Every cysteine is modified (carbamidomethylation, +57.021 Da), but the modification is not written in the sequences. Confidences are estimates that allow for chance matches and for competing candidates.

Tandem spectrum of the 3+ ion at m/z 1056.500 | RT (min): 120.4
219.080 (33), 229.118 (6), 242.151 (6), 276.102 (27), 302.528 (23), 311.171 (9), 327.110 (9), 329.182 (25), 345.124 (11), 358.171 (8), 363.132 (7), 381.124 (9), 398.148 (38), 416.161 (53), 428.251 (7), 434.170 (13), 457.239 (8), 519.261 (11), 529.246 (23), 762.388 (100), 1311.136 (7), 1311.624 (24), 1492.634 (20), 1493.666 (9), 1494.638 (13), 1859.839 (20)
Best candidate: SMGSALGTDDGWQTVWSLLERDPASNAFR (weak)
Precursor neutral mass: 3166.478 Da
Matched peaks: 762.388 = y7, 1311.136 = y23²⁺, 219.080 = b2, 276.102 = b3, 363.132 = b4, 434.170 = b5, 345.124 = b4-H2O, 416.161 = b5-H2O, 529.246 = b6-H2O, 242.151 = internal ALG, 311.171 = internal QTV-H2O, 329.182 = internal QTV

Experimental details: The sample was obtained from Microbacterium sp. The protease here was trypsin. The measurements were made on Q Exactive HF.